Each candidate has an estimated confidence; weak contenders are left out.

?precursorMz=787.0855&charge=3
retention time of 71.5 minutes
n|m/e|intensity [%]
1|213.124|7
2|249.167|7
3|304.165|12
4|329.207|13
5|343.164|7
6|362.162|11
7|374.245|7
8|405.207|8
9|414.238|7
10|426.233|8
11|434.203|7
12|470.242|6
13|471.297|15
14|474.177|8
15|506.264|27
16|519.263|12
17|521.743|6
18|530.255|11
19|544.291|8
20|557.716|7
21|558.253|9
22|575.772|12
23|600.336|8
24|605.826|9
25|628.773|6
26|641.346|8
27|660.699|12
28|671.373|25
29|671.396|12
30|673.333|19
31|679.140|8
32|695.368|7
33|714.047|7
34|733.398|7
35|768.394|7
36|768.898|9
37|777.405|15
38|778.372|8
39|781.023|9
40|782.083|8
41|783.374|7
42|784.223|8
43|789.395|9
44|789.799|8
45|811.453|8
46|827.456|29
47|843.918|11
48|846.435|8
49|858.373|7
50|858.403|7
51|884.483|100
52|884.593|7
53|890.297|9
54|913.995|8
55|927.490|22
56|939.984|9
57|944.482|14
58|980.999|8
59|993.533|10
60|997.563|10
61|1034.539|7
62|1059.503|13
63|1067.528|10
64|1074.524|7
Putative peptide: LYQTPNNIDIW(kyn)IGGVAEPLNK
P(correct): 85%
Chemical formula: C107H167N27O33
Calculated monoisotopic mass: 2358.2220 Da
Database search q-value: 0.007
Source protein: Myeloperoxidase (MPO, A6QPT4)
Protein positions: 607-627
Ion assignments: 343.164 internal NID, 374.245 y3, 405.207 b3, 414.238 y8++, 471.297 y4, 506.264 b4, 600.336 y5, 671.373 y6, 827.456 y8, 884.483 y9, 927.490 y17++, 944.482 b8, 997.563 y10, 1059.503 b9

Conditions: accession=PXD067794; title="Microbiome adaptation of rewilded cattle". The sample originates from Bos taurus. The sample: material: feces; setting: rewilded free-ranging herd, forest and coastal foraging; extract: microbial cell protein, in-gel tryptic digest. Proteolysis was carried out with trypsin. MS used: timsTOF Pro.